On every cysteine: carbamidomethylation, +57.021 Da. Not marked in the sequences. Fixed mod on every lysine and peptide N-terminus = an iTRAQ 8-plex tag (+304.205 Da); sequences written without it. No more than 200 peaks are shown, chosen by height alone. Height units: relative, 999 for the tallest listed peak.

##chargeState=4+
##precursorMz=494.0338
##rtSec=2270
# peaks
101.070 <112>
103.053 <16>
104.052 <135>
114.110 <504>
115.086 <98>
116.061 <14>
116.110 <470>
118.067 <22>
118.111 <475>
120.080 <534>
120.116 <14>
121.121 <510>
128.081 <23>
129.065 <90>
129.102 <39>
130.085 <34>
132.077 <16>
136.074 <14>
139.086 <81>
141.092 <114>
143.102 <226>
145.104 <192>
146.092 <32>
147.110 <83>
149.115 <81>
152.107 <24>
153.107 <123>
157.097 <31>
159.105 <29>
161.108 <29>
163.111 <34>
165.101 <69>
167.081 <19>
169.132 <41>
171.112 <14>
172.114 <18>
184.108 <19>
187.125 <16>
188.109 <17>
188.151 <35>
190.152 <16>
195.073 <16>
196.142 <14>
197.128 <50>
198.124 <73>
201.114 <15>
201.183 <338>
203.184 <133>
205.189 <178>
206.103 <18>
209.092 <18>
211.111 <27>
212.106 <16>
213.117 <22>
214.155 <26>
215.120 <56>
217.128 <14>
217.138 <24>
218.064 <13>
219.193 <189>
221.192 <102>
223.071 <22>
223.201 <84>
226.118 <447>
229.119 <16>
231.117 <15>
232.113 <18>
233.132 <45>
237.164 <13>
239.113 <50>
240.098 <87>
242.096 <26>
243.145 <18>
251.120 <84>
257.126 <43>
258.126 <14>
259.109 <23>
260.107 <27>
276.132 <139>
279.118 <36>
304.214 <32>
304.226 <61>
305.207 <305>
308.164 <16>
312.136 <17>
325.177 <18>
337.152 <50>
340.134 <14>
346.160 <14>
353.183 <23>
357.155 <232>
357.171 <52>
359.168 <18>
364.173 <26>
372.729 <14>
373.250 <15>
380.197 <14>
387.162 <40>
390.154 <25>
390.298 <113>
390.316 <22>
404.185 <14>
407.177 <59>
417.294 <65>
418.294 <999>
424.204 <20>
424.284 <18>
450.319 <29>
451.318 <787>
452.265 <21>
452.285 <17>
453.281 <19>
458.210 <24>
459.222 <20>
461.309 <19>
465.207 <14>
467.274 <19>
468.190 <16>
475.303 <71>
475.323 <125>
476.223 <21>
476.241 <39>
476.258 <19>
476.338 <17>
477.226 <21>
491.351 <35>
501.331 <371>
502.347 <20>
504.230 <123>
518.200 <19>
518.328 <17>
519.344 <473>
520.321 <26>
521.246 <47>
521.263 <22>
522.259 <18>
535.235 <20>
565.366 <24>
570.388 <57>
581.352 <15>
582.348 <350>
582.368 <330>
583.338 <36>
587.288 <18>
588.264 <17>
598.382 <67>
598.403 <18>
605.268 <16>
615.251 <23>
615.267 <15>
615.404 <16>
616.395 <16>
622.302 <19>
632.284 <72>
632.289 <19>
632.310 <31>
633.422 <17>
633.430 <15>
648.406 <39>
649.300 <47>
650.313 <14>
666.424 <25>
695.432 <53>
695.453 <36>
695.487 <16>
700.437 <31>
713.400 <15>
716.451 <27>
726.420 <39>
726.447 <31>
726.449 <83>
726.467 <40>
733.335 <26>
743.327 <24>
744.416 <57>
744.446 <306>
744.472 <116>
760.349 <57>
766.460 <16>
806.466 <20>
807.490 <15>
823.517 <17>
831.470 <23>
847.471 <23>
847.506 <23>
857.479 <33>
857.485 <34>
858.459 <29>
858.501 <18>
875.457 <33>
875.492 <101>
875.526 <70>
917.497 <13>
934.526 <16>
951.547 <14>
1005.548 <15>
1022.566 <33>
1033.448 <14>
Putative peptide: LTPQMFQQLMK, confident, 99%
PTMs: only the fixed ones; Chemical formula: C75[13C]14H149N21[15N]2O22S2; Mass error: -1.9 ppm; Intensity explained: 44%; Precursor neutral mass: 1972.106 Da
Assigned peaks: 418.29: b1, 451.32: y1, 121.12: reporter, 114.11: reporter, 118.11: reporter, 519.34: b2, 116.11: reporter, 501.33: b2-H2O, 582.37: y2, 744.45: b4, 104.05: imm. M, 504.23: internal PQMF, 390.30: a1, 101.07: imm. Q, 875.49: b5, 632.28: internal PQMFQ, 598.38: b3-H2O, 407.18: internal QMF, 760.35: internal PQMFQQ, 695.45: y3, 491.35: a2, 857.49: b5-H2O, 1022.57: b6, 726.45: b4-H2O, 858.46: b5-NH3, 458.21: internal TPQM, 847.51: a5, 535.24: internal QMFQ, 806.47: y4-NH3, 823.52: y4, 616.40: b3, 934.53: y5-NH3, 1005.55: b6-NH3, 951.55: y5, 120.12: reporter

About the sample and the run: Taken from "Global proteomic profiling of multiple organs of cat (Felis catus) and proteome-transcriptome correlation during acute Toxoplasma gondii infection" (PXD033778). The sample under study is from Felis catus. Experimental condition: time: 7 days post-infection. Enzyme: trypsin. The spectra were recorded on TripleTOF 5600.